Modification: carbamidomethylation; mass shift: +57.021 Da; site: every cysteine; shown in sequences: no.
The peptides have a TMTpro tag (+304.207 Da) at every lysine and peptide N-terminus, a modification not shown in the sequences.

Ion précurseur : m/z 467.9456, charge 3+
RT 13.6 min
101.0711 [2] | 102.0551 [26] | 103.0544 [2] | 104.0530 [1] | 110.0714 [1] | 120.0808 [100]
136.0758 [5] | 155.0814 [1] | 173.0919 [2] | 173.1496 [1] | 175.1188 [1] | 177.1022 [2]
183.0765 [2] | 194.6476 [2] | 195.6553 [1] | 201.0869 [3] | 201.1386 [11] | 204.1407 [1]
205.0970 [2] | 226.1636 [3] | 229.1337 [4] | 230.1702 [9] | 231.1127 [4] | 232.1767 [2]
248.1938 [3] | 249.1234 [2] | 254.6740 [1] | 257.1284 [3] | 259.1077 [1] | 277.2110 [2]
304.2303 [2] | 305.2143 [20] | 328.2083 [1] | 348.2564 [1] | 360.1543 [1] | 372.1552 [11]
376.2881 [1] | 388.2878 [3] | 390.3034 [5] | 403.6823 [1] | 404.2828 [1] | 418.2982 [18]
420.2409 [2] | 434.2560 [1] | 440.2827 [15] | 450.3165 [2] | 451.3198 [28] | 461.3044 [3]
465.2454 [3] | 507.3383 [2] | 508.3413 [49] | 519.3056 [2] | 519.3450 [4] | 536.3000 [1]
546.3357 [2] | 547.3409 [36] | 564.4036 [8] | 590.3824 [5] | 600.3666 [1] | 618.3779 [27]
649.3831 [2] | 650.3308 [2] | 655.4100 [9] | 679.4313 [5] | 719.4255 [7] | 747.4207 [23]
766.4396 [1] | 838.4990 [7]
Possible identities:
#1 LEAEFGK: probable
Modified residues: only the fixed ones
Formula: C52[13C]14H106N10[15N]4O18
Explained intensity: 73%
Bond coverage: 6 of 6
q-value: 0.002
Protein match: Selenocysteine lyase (Scly, Q9JLI6)
Protein positions: 322-328
Protein's organism: Mus musculus
Precursor neutral mass: 1400.815 Da
Order not fixed by the main ion series: none
Annotated peaks:
451.3198: y1
226.1636: y1^2
508.3413: y2
254.6740: y2^2
655.4100: y3
328.2083: y3^2
418.2982: b1
547.3409: b2
618.3779: b3
747.4207: b4
766.4396: y4-18
600.3666: b3-18
390.3034: a1
519.3450: a2
590.3824: a3
719.4255: a4
173.0919: int(EA-28)
177.1022: int(FG-28)
183.0765: int(EA-18)
201.0869: int(EA)
205.0970: int(FG)
102.0551: imm(E)
120.0808: imm(F)
305.2143: intact tag

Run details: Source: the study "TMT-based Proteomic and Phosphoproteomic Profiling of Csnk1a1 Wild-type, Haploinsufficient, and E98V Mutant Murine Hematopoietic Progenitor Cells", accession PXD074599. organism=Mus musculus. Recorded for this sample: material: hematopoietic progenitor cells; extract: total proteome; mixed genotypes: Csnk1a1 wild type, heterozygous floxed, haploinsufficient, E98V mutant; fraction: 28. Cleavage enzyme: trypsin. Instrument: Orbitrap Exploris 480 (fragmentation by HCD).